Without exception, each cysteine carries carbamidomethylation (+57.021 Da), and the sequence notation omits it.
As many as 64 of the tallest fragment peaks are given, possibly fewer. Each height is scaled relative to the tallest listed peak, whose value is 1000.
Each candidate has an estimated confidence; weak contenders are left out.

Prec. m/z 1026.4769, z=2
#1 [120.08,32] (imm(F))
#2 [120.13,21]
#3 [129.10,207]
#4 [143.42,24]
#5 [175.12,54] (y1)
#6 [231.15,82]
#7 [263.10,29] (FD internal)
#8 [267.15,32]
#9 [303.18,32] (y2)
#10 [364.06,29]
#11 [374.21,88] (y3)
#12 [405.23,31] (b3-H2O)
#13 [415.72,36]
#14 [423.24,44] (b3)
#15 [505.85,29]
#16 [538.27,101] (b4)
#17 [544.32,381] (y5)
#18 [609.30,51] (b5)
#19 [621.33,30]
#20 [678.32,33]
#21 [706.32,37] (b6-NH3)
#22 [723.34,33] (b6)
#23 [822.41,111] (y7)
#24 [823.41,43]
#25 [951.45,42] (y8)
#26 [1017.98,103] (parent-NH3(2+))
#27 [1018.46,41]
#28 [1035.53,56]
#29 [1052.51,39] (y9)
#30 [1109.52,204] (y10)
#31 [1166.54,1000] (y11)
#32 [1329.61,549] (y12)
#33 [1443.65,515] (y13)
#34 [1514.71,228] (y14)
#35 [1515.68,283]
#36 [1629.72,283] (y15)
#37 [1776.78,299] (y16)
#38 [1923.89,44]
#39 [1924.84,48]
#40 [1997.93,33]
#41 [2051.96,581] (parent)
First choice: KFFDANYGGTEYDAVAQR, probability 99%
PTMs: none | Monoisotopic mass: 2050.9385 Da | Precursor mass error: +0.4 ppm | Intensity explained: 82% | Bonds covered: 14 of 17 | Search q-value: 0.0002 | Residues whose order the peaks leave open: K1-F2, Y12-D13, A14-V15

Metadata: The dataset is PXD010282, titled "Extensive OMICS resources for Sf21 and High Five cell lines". Species in the dataset: Spodoptera frugiperda and Trichoplusia ni. Proteins were digested with trypsin. Fragment m/z values are singly charged equivalents where a charge could be assigned, and as recorded otherwise.